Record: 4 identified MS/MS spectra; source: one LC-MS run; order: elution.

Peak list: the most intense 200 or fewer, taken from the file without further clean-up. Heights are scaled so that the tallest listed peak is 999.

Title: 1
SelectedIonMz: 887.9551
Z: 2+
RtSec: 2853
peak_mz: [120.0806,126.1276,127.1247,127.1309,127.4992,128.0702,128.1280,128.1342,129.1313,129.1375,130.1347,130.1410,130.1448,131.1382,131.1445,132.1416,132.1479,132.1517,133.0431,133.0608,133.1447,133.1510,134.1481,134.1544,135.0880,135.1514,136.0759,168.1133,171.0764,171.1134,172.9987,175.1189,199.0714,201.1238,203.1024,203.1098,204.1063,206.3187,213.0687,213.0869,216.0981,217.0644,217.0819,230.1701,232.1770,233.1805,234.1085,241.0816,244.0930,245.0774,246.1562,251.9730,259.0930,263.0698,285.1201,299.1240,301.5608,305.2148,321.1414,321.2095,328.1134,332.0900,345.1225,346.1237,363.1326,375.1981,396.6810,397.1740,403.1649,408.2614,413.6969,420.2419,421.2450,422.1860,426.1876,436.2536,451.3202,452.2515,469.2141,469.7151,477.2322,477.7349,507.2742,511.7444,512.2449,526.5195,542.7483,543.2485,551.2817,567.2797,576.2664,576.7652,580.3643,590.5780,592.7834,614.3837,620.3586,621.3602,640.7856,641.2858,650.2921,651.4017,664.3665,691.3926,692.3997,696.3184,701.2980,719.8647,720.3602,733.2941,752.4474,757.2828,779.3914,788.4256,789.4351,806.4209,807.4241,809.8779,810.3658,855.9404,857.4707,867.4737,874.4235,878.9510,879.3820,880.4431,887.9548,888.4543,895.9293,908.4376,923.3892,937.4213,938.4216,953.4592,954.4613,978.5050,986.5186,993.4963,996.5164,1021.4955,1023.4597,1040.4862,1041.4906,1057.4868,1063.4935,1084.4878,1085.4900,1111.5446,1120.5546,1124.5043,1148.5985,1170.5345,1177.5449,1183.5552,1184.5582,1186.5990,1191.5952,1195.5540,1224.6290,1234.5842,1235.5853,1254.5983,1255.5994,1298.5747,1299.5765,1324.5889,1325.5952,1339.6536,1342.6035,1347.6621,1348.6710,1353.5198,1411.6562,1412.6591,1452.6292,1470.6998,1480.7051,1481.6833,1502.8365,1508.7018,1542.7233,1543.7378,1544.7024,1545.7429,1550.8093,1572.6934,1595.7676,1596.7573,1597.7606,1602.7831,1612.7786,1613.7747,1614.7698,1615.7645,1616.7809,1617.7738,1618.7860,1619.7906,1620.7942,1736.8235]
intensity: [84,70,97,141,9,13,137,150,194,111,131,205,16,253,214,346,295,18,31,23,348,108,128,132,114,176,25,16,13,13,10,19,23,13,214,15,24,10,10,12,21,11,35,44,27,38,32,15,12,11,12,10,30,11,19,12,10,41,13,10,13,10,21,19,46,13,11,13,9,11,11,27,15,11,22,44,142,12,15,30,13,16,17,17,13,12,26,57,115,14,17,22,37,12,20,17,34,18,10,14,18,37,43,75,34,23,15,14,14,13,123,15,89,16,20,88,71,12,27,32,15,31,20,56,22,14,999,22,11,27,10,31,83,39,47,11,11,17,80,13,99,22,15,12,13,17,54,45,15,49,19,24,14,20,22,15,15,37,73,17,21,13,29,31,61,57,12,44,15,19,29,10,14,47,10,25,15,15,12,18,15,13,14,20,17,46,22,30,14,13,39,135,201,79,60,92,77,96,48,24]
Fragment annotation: y1 +K(tmtpro) = 451.3202, y2 +E = 580.3643, y3 +A = 651.4017, y4 +T = 752.4474, y5 +D = 867.4737, y6 +E = 996.5164, y7 +D = 1111.5446, y8 +I = 1224.6290, y9 +D = 1339.6536, b1 +(tmtpro)-M = 436.2536, b2 +D = 551.2817, b3 +I = 664.3665, b4 +D = 779.3914, b5 +E = 908.4376, b6 +D = 1023.4597, b7 +T = 1124.5043, b8 +A = 1195.5540, b9 +E = 1324.5889, y6-H2O = 978.5050, b8-H2O = 1177.5449, a1 = 408.2614, a5 = 880.4431, parent-H2O^2 = 878.9510, parent^2 = 887.9548, EDT-H2O internal = 328.1134, EDT internal = 346.1237, cleaved tag = 305.2148, tag reporter = 126.1276, tag reporter = 127.1247, tag reporter = 127.1309, tag reporter = 128.1280, tag reporter = 128.1342, tag reporter = 129.1313, tag reporter = 129.1375, tag reporter = 130.1347, tag reporter = 130.1410, tag reporter = 130.1448, tag reporter = 131.1382, tag reporter = 131.1445, tag reporter = 132.1416, tag reporter = 132.1479, tag reporter = 132.1517, tag reporter = 133.1447, tag reporter = 133.1510, tag reporter = 134.1481, tag reporter = 134.1544, tag reporter = 135.1514, parent^2 iso1 = 888.4543, b9 iso1 = 1325.5952
Likeliest peptide: (tmtpro)-MDIDEDTAEK(tmtpro)
How sure: 99%

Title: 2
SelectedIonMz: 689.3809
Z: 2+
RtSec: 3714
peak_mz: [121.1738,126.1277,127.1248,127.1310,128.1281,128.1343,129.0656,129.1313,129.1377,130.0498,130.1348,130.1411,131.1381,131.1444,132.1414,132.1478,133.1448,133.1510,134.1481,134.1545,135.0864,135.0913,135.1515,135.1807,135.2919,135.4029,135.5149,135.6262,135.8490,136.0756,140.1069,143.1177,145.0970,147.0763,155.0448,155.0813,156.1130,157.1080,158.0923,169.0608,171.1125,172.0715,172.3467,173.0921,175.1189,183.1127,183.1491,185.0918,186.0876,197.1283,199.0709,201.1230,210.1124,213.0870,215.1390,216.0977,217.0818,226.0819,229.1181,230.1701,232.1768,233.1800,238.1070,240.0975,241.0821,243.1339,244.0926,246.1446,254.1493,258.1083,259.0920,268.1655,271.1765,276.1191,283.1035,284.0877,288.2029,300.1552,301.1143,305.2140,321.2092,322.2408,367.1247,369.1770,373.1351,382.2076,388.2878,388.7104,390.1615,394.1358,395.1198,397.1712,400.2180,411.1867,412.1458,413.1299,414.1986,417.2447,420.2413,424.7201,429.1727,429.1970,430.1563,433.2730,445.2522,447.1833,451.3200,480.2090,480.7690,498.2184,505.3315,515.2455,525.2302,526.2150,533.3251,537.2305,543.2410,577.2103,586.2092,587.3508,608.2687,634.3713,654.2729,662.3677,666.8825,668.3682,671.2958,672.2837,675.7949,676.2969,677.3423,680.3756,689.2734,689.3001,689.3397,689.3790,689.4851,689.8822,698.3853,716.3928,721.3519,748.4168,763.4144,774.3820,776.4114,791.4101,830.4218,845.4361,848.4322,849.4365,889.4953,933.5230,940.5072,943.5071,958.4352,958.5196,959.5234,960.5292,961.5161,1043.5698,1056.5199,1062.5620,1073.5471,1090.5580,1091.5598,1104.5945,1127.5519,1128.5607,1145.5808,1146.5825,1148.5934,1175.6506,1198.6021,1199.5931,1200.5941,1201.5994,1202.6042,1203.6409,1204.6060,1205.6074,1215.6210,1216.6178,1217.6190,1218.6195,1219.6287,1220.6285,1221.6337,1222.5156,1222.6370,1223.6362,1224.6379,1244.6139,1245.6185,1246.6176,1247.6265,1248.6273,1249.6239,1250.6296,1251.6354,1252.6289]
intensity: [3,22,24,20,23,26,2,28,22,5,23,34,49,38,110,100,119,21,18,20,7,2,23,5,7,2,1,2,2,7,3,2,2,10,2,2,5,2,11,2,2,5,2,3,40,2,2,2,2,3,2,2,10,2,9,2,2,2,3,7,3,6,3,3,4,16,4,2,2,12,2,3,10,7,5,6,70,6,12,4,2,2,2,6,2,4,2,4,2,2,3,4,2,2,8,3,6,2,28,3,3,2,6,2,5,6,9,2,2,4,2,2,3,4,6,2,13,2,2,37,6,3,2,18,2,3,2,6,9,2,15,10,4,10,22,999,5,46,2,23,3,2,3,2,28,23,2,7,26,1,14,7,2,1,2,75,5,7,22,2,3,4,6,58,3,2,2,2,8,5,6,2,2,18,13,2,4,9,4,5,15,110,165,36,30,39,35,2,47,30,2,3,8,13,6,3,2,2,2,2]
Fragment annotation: y1 +R = 175.1189, y2 +L = 288.2029, y3 +E = 417.2447, y5 +GL = 587.3508, y6 +E = 716.3928, y7 +E = 845.4361, y8 +L = 958.5196, b1 +(tmtpro)-D = 420.2413, b2 +L = 533.3251, b3 +E = 662.3677, b4 +E = 791.4101, b5 +G = 848.4322, b6 +L = 961.5161, b7 +E = 1090.5580, b8 +L = 1203.6409, y1-H2O = 157.1080, y1-NH3 = 158.0923, y2-NH3 = 271.1765, y3-NH3 = 400.2180, y6-H2O = 698.3853, y8-H2O = 940.5072, b5-H2O = 830.4218, b6-H2O = 943.5071, a2 = 505.3315, a3 = 634.3713, a4 = 763.4144, a6 = 933.5230, a7 = 1062.5620, a8 = 1175.6506, parent-H2O^2 = 680.3756, parent^2 = 689.3790, EGL internal = 300.1552, LEEG internal = 429.1970, cleaved tag = 305.2140, tag reporter = 126.1277, tag reporter = 127.1248, tag reporter = 127.1310, tag reporter = 128.1281, tag reporter = 128.1343, tag reporter = 129.1313, tag reporter = 129.1377, tag reporter = 130.1348, tag reporter = 130.1411, tag reporter = 131.1381, tag reporter = 131.1444, tag reporter = 132.1414, tag reporter = 132.1478, tag reporter = 133.1448, tag reporter = 133.1510, tag reporter = 134.1481, tag reporter = 134.1545, tag reporter = 135.1515, parent^2 iso1 = 689.8822, b5 iso1 = 849.4365, y8 iso1 = 959.5234, b7 iso1 = 1091.5598
Likeliest peptide: (tmtpro)-DLEEGLELR
How sure: 99%

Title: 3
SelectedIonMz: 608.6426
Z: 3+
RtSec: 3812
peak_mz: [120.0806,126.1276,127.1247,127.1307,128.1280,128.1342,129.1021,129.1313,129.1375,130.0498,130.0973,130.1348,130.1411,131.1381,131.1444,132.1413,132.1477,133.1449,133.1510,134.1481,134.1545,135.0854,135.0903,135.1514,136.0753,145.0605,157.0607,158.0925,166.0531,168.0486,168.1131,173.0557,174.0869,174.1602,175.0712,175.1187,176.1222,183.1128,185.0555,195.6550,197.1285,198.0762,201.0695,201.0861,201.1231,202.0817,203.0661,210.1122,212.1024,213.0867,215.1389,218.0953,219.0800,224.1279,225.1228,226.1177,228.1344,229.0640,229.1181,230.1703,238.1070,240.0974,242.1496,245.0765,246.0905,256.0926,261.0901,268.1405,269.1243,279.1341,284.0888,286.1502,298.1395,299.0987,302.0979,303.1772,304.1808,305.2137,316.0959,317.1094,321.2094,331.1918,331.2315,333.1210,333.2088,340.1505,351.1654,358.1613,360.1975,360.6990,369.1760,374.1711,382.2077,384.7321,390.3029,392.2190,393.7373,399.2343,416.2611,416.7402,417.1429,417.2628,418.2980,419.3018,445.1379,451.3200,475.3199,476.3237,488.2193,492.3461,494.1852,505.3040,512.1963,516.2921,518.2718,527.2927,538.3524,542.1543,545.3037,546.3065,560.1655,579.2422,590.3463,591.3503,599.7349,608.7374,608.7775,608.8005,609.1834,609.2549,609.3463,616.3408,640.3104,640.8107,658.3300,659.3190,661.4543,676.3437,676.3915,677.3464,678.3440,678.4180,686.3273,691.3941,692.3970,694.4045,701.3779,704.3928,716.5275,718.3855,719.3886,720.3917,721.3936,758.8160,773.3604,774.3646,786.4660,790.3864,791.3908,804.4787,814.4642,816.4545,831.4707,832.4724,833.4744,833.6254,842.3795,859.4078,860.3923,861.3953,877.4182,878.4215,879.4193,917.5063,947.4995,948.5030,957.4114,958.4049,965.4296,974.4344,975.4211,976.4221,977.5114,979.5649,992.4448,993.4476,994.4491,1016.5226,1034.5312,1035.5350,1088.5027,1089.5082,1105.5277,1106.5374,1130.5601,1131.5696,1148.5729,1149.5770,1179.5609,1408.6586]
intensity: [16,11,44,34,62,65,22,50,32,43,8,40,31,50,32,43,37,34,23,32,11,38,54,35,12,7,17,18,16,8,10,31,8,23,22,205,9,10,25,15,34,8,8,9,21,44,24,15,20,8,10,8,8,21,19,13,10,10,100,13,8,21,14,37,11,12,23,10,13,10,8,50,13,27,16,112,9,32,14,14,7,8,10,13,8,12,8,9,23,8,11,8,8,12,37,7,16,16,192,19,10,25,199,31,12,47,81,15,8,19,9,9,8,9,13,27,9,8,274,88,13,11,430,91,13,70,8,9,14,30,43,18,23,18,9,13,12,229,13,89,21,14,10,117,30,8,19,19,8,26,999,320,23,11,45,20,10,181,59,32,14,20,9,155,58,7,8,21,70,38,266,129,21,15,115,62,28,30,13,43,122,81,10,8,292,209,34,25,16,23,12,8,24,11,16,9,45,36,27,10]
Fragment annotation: y1 +R = 175.1187, y2 +Q = 303.1772, y3 +L = 416.2611, y4 +E = 545.3037, y5 +M = 676.3437, y6 +N = 790.3864, y7 +S = 877.4182, y8 +D = 992.4448, y9 +L = 1105.5277, b1 +(tmtpro)-I = 418.2980, b2 +G = 475.3199, b3 +D = 590.3463, b4 +E = 719.3886, b5 +L = 832.4724, b6 +D = 947.4995, b7 +S = 1034.5312, b8 +N = 1148.5729, b10 +ME = 1408.6586, y1-NH3 = 158.0925, y2-NH3 = 286.1502, y3-NH3 = 399.2343, y4-H2O = 527.2927, y5-H2O = 658.3300, y5-NH3 = 659.3190, y6-NH3 = 773.3604, y7-H2O = 859.4078, y7-NH3 = 860.3923, y8-H2O = 974.4344, y8-NH3 = 975.4211, y9-NH3 = 1088.5027, b4-H2O = 701.3779, b5-H2O = 814.4642, b7-H2O = 1016.5226, b8-H2O = 1130.5601, a1 = 390.3029, a4 = 691.3941, a5 = 804.4787, GD-CO internal = 145.0605, GD internal = 173.0557, SN-CO internal = 174.0869, DS-CO internal = 175.0712, DS-H2O internal = 185.0555, LD-CO internal = 201.1231, SN internal = 202.0817, DS internal = 203.0661, NM-CO internal = 218.0953, LD internal = 229.1181, LQ internal = 242.1496, DE internal = 245.0765, NM internal = 246.0905, ME internal = 261.0901, GDE-H2O internal = 284.0888, DSN-H2O internal = 299.0987, GDE internal = 302.0979, DSN internal = 317.1094, SNM internal = 333.1210, DEL-H2O internal = 340.1505, DEL internal = 358.1613, MEL internal = 374.1711, NMEL internal = 488.2193, cleaved tag = 305.2137, tag reporter = 126.1276, tag reporter = 127.1247, tag reporter = 127.1307, tag reporter = 128.1280, tag reporter = 128.1342, tag reporter = 129.1313, tag reporter = 129.1375, tag reporter = 130.1348, tag reporter = 130.1411, tag reporter = 131.1381, tag reporter = 131.1444, tag reporter = 132.1413, tag reporter = 132.1477, tag reporter = 133.1449, tag reporter = 133.1510, tag reporter = 134.1481, tag reporter = 134.1545, tag reporter = 135.1514, y1 iso1 = 176.1222, y2 iso1 = 304.1808, y3 iso1 = 417.2628, b1 iso1 = 419.3018, b2 iso1 = 476.3237, y4 iso1 = 546.3065, b3 iso1 = 591.3503, y5 iso1 = 677.3464, y5 iso2 = 678.3440, a4 iso1 = 692.3970, b4 iso1 = 720.3917, b4 iso2 = 721.3936, y6-NH3 iso1 = 774.3646, y6 iso1 = 791.3908, b5 iso1 = 833.4744, y7-NH3 iso1 = 861.3953, y7 iso1 = 878.4215, y7 iso2 = 879.4193, b6 iso1 = 948.5030, y8-NH3 iso1 = 976.4221, y8 iso1 = 993.4476, y8 iso2 = 994.4491, y9-NH3 iso1 = 1089.5082, y9 iso1 = 1106.5374, b8-H2O iso1 = 1131.5696, b8 iso1 = 1149.5770
Likeliest peptide: (tmtpro)-IGDELDSNMELQR
How sure: 99%

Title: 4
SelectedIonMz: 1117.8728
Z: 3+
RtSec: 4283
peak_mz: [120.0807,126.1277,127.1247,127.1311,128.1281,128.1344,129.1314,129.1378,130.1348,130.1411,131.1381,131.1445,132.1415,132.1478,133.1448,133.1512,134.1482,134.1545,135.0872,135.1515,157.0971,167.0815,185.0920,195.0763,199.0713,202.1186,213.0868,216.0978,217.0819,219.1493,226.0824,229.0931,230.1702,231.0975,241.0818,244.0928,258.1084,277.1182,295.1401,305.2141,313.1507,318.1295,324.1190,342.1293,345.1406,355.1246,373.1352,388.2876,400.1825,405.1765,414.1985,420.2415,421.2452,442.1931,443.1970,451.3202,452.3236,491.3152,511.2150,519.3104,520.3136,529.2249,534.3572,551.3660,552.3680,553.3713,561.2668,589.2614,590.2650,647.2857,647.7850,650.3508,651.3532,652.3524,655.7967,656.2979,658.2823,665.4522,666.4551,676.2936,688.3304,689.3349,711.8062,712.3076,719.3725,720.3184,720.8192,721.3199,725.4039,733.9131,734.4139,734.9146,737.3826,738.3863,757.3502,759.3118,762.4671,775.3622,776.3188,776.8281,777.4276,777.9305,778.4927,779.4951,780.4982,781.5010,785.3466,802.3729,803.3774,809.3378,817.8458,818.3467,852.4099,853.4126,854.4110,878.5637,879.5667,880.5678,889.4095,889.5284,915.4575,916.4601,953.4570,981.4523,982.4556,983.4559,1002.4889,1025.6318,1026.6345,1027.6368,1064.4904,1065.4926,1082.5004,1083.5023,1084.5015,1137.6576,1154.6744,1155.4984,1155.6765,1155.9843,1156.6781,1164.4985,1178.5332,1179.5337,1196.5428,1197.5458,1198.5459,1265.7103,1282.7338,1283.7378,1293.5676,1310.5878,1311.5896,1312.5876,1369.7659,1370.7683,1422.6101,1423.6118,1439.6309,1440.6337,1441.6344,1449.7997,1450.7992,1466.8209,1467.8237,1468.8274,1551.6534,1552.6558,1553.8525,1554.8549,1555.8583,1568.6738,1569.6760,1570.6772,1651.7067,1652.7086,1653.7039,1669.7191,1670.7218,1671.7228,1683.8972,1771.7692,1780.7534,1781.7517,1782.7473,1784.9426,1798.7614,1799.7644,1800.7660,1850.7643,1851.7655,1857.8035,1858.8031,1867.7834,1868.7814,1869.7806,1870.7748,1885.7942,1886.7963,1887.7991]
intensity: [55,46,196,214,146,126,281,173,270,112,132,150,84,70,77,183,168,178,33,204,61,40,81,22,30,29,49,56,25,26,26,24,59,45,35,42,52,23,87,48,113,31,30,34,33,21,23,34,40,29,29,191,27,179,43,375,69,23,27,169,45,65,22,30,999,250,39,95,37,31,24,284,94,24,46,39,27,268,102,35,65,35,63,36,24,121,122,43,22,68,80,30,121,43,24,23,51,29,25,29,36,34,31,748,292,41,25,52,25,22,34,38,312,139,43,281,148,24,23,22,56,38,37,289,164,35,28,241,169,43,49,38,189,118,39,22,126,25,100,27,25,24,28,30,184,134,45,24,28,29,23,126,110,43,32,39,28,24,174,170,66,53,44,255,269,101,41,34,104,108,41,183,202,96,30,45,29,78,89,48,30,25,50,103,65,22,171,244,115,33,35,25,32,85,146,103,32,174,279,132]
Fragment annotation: y1 +K(tmtpro) = 451.3202, y2 +T = 552.3680, y3 +I = 665.4522, y4 +N = 779.4951, y5 +V = 878.5637, y6 +F = 1025.6318, y7 +E = 1154.6744, y8 +Q = 1282.7338, y9 +S = 1369.7659, y10 +P = 1466.8209, y10^2 = 733.9131, y11 +S = 1553.8525, y11^2 = 777.4276, b1 +(tmtpro)-D = 420.2415, b2 +V = 519.3104, b3 +M = 650.3508, b4 +S = 737.3826, b5 +D = 852.4099, b6 +E = 981.4523, b7 +T = 1082.5004, b8 +N = 1196.5428, b9 +N = 1310.5878, b10 +E = 1439.6309, b11 +E = 1568.6738, b12 +T = 1669.7191, b13 +E = 1798.7614, b14 +S = 1885.7942, y2-H2O = 534.3572, y4-NH3 = 762.4671, y7-NH3 = 1137.6576, y8-NH3 = 1265.7103, y10-NH3 = 1449.7997, y10-NH3^2 = 725.4039, b4-H2O = 719.3725, b7-H2O = 1064.4904, b8-H2O = 1178.5332, b9-NH3 = 1293.5676, b10-NH3 = 1422.6101, b11-NH3 = 1551.6534, b12-H2O = 1651.7067, b13-H2O = 1780.7534, b14-H2O = 1867.7834, b14-NH3 = 1868.7814, a2 = 491.3152, a6 = 953.4570, a14 = 1857.8035, SP-CO internal = 157.0971, SP-H2O internal = 167.0815, SP internal = 185.0920, ES-H2O internal = 199.0713, ET-H2O internal = 213.0868, TN internal = 216.0978, ES internal = 217.0819, NE-H2O internal = 226.0824, NN internal = 229.0931, ET internal = 231.0975, NE internal = 244.0928, QE internal = 258.1084, EF internal = 277.1182, PSQ-H2O internal = 295.1401, PSQ internal = 313.1507, TES internal = 318.1295, ETN internal = 345.1406, NEE-H2O internal = 355.1246, NEE internal = 373.1352, SPSQ internal = 400.1825, QEF internal = 405.1765, PSQE internal = 442.1931, PSQEF internal = 589.2614, PSQEFV internal = 688.3304, F immonium = 120.0807, cleaved tag = 305.2141, tag reporter = 126.1277, tag reporter = 127.1247, tag reporter = 127.1311, tag reporter = 128.1281, tag reporter = 128.1344, tag reporter = 129.1314, tag reporter = 129.1378, tag reporter = 130.1348, tag reporter = 130.1411, tag reporter = 131.1381, tag reporter = 131.1445, tag reporter = 132.1415, tag reporter = 132.1478, tag reporter = 133.1448, tag reporter = 133.1512, tag reporter = 134.1482, tag reporter = 134.1545, tag reporter = 135.1515, b1 iso1 = 421.2452, PSQE internal iso1 = 443.1970, y1 iso1 = 452.3236, b2 iso1 = 520.3136, y2 iso1 = 553.3713, PSQEF internal iso1 = 590.2650, b3 iso1 = 651.3532, b3 iso2 = 652.3524, y3 iso1 = 666.4551, PSQEFV internal iso1 = 689.3349, y10^2 iso1 = 734.4139, y10^2 iso2 = 734.9146, b4 iso1 = 738.3863, y11^2 iso1 = 777.9305, y4 iso1 = 780.4982, y4 iso2 = 781.5010, b5 iso1 = 853.4126, b5 iso2 = 854.4110, y5 iso1 = 879.5667, y5 iso2 = 880.5678, b6 iso1 = 982.4556, b6 iso2 = 983.4559, y6 iso1 = 1026.6345, y6 iso2 = 1027.6368, b7-H2O iso1 = 1065.4926, b7 iso1 = 1083.5023, b7 iso2 = 1084.5015, y7 iso1 = 1155.6765, y7 iso2 = 1156.6781, b8-H2O iso1 = 1179.5337, b8 iso1 = 1197.5458, b8 iso2 = 1198.5459, y8 iso1 = 1283.7378, b9 iso1 = 1311.5896, b9 iso2 = 1312.5876, y9 iso1 = 1370.7683, b10-NH3 iso1 = 1423.6118, b10 iso1 = 1440.6337, b10 iso2 = 1441.6344, y10-NH3 iso1 = 1450.7992, y10 iso1 = 1467.8237, y10 iso2 = 1468.8274, b11-NH3 iso1 = 1552.6558, y11 iso1 = 1554.8549, y11 iso2 = 1555.8583, b11 iso1 = 1569.6760, b11 iso2 = 1570.6772, b12-H2O iso1 = 1652.7086, b12-H2O iso2 = 1653.7039, b12 iso1 = 1670.7218, b12 iso2 = 1671.7228, b13-H2O iso1 = 1781.7517, b13-H2O iso2 = 1782.7473, b13 iso1 = 1799.7644, b13 iso2 = 1800.7660, a14 iso1 = 1858.8031, b14-NH3 iso1 = 1869.7806, b14-NH3 iso2 = 1870.7748, b14 iso1 = 1886.7963, b14 iso2 = 1887.7991
Likeliest peptide: (tmtpro)-DVMSDETNNEETESPSQEFVNITK(tmtpro)
How sure: 99%

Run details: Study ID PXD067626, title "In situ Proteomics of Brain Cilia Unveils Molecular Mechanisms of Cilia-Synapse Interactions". This one is from Mus musculus. Conditions of this sample: extract: streptavidin-enriched biotinylated proteins; fraction: fraction 1. The digesting enzyme was trypsin. Precursor fragmentation: HCD.